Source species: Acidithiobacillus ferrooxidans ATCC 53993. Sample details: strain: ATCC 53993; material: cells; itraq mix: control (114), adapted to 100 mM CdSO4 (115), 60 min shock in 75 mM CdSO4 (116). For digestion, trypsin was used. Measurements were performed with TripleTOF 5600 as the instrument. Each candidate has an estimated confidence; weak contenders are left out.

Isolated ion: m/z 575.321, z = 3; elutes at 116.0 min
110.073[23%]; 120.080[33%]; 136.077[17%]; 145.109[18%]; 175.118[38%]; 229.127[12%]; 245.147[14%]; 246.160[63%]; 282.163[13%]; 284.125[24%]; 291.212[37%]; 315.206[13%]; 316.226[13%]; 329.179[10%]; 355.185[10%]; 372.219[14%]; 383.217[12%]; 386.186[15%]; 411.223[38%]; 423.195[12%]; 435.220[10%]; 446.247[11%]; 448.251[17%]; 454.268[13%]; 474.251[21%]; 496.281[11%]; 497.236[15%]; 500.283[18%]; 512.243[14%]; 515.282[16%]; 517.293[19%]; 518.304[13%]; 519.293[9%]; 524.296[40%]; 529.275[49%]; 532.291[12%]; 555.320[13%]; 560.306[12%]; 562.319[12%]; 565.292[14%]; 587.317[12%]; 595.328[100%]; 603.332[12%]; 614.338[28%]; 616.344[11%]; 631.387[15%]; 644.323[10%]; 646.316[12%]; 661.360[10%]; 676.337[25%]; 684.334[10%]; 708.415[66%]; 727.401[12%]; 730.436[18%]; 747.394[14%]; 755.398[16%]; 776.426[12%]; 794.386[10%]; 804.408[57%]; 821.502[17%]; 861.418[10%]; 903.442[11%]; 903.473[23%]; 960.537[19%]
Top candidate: [iTRAQ4plex]-HELAILVGAFPADAR
Match probability: 0.99
Elemental formula: C76[13C]3H126N21[15N]O21 | Theoretical neutral mass: 1722.9539 Da | Share of listed intensity explained: 47% | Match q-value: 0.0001 | From protein: RND transporter (DN052_00075, A0A2W1K4B4) | Position in protein: 265-279 | Species: Acidithiobacillus ferrooxidans | Neutral mass: 1722.941 Da
Annotation: 175.118 (y1) | 246.160 (y2) | 529.275 (y5) | 676.337 (y6) | 804.408 (y8) | 903.473 (y9) | 524.296 (b3) | 595.328 (b4) | 708.415 (b5) | 821.502 (b6) | 229.127 (y2-NH3) | 512.243 (y5-NH3) | 383.217 (a2) | 284.125 (PAD internal) | 110.073 (immonium H) | 120.080 (immonium F) | 145.109 (tag ion)